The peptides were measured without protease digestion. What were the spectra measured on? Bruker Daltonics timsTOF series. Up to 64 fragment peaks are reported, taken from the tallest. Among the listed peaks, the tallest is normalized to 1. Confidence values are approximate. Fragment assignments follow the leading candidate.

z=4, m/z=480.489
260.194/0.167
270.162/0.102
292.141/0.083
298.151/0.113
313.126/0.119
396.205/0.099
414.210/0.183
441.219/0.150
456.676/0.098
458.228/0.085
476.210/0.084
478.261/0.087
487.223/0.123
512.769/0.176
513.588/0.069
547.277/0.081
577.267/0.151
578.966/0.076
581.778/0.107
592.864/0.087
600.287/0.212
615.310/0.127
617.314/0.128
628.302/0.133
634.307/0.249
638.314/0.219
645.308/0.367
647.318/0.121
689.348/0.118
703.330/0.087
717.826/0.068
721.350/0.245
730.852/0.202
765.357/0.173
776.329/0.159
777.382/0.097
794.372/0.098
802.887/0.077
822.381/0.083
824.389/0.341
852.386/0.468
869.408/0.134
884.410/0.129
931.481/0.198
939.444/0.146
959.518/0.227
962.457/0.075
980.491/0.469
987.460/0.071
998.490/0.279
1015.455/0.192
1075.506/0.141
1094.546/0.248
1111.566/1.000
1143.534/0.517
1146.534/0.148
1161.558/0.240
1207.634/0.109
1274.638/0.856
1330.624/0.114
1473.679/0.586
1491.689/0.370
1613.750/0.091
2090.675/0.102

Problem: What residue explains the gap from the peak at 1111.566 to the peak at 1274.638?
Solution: The residue matching the gap of 163.072 is tyrosine (Y), residue mass 163.063.

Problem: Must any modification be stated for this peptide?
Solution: Modifications to report: none.

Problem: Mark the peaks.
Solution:
  260.19 y2
  298.15 b2-NH3
  441.22 b4-H2O
  478.26 y4
  512.77 y8²⁺
  547.28 y9-H2O²⁺
  617.31 a5
  628.30 b5-NH3
  645.31 b5
  647.32 b10-NH3²⁺
  721.35 b11²⁺
  730.85 y11²⁺
  765.36 y12-H2O²⁺
  794.37 y13-NH3²⁺
  802.89 y13²⁺
  1094.55 y9-NH3
  1111.57 y9
  1274.64 y10

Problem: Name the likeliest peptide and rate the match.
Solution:
  WKGSWYSMRKMSMKI, probability 0.99